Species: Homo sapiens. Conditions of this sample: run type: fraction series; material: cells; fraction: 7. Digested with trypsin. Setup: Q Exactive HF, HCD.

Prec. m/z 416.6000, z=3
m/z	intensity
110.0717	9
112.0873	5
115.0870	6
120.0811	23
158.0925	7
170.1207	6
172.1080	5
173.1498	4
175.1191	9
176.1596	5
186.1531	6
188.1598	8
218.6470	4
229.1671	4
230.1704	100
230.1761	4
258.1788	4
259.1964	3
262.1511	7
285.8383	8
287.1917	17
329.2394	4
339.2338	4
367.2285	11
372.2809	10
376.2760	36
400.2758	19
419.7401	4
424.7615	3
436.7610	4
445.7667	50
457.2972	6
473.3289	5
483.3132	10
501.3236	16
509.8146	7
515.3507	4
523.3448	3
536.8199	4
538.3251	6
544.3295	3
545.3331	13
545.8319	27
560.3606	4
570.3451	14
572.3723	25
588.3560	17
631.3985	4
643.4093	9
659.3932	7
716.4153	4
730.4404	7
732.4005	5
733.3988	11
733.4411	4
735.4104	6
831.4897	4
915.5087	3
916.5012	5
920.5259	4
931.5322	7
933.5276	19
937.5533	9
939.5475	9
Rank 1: [TMT6plex]-GLTSAGRK[TMT6plex] (confidence 99%)
Error: +1.5 ppm | Explained intensity: 50% | Protein's organism: Homo sapiens | Measured neutral mass: 1246.778 Da | Residues whose order the peaks leave open: none
Assigned peaks: 376.2760 (y1), 424.7615 (y6++), 287.1917 (b1), 400.2758 (b2), 501.3236 (b3), 588.3560 (b4), 659.3932 (b5), 716.4153 (b6), 436.7610 (b7++), 515.3507 (y2-NH3), 258.1788 (y2-NH3++), 572.3723 (y3-NH3), 643.4093 (y4-NH3), 730.4404 (y5-NH3), 831.4897 (y6-NH3), 483.3132 (b3-H2O), 570.3451 (b4-H2O), 259.1964 (a1), 372.2809 (a2), 473.3289 (a3), 560.3606 (a4), 631.3985 (a5), 112.0873 (Imm-R-NH3), 230.1704 (intact tag)